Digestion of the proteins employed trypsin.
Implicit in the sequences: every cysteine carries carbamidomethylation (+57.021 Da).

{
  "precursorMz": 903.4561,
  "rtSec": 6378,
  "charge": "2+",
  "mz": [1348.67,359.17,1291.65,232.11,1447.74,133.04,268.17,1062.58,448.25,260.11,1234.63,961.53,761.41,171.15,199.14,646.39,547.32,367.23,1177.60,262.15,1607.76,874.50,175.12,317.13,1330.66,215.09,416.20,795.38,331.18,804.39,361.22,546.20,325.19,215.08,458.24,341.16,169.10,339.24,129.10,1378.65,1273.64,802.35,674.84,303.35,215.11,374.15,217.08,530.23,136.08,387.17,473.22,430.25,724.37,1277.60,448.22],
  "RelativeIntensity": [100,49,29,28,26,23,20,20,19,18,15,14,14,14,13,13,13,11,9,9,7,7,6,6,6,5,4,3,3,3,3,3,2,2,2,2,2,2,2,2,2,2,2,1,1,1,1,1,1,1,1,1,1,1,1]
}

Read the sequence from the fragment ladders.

The uncharged mass of the precursor at m/z 903.4561 (2+) is 1804.898 Da.

The y ions, taken from the C-terminus, build up from water plus a proton (19.018):
y1 175.12: +156.10 = R
y2 262.15: +87.03 = S
y3 361.22: +99.07 = V
y4 448.25: +87.03 = S
y5 547.32: +99.07 = V
y6 646.39: +99.07 = V
y7 761.41: +115.02 = D
y8 874.50: +113.09 = L/I
y9 961.53: +87.03 = S
y10 1062.58: +101.05 = T
y11 1177.60: +115.02 = D
y12 1234.63: +57.03 = G
y13 1291.65: +57.02 = G
y14 1348.67: +57.02 = G
y15 1447.74: +99.07 = V
y16 1607.76: +160.02 = C(+57.02)
Final y -> MH+: 198.14 = maybe V + V

b ladder (N-terminus first), start = proton (1.007):
b2 199.14: +198.13 = maybe V + V
b3 359.17: +160.03 = C(+57.02)
b4 458.24: +99.07 = V

That gives [gap 198.13]CVGGGDTSLDVVSVSR; these steps do not settle the rest. L = Leu or Ile.

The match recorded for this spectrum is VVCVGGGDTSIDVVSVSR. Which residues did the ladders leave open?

VV weighs 198.137, for the gap of 198.13.
Calculated mass 1804.899 Da; observed 1804.898 Da.

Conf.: near certain
Explained peaks: 133.04 (immonium C(cam)), 171.15 (a2), 175.12 (y1), 199.14 (b2), 217.08 (internal DT), 232.11 (internal VC-CO), 260.11 (internal VC), 262.15 (y2), 317.13 (internal CVG), 331.18 (a3), 341.16 (b3-H2O), 359.17 (b3), 361.22 (y3), 374.15 (internal CVGG), 416.20 (internal VCVG), 430.25 (a4), 448.25 (y4), 458.24 (b4), 547.32 (y5), 646.39 (y6), 674.84 (y14++), 724.37 (y15++), 761.41 (y7), 795.38 (y16-H2O++), 804.39 (y16++), 874.50 (y8), 961.53 (y9), 1062.58 (y10), 1177.60 (y11), 1234.63 (y12), 1273.64 (y13-H2O), 1291.65 (y13), 1330.66 (y14-H2O), 1348.67 (y14), 1447.74 (y15), 1607.76 (y16)